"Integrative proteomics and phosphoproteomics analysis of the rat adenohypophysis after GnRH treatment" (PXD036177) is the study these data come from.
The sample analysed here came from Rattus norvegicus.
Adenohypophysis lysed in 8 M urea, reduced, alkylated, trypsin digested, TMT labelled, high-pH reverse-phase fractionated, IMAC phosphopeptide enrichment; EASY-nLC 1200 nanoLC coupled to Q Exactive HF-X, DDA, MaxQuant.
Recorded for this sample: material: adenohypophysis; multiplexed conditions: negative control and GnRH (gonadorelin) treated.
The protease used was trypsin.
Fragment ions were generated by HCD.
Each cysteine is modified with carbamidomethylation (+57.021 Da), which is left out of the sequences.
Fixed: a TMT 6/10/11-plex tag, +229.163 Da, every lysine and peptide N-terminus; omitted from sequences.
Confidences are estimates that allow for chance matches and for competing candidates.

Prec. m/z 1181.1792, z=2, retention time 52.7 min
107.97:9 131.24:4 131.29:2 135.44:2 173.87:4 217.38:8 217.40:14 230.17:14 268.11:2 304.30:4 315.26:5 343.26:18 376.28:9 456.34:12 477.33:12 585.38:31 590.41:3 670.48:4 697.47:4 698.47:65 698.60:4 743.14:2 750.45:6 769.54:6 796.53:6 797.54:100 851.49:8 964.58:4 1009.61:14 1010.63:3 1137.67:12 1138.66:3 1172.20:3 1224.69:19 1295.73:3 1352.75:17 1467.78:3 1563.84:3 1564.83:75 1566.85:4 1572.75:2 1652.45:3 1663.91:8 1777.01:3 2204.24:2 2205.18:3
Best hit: IIELVPDGAPYITCITK - 99%
Mods: only the fixed ones
Theoretical neutral mass: 2360.3431 Da
Residues whose order the peaks leave open: P10-Y11
Fragment annotation:
107.97 9 ?
131.24 4 ?
131.29 2 ?
135.44 2 ?
173.87 4 ?
217.38 8 ?
217.40 14 ?
230.17 14 cleaved tag
268.11 2 ?
304.30 4 ?
315.26 5 a1
343.26 18 b1
376.28 9 y1
456.34 12 b2
477.33 12 y2
585.38 31 b3
590.41 3 y3
670.48 4 ?
697.47 4 ?
698.47 65 b4
698.60 4 ?
743.14 2 ?
750.45 6 y4
769.54 6 a5
796.53 6 ?
797.54 100 b5
851.49 8 y5
964.58 4 y6
1009.61 14 b7
1010.63 3 ?
1137.67 12 b9
1138.66 3 ?
1172.20 3 ?
1224.69 19 y8
1295.73 3 y9
1352.75 17 y10
1467.78 3 y11
1563.84 3 ?
1564.83 75 y12
1566.85 4 ?
1572.75 2 ?
1652.45 3 ?
1663.91 8 y13
1777.01 3 ?
2204.24 2 ?
2205.18 3 ?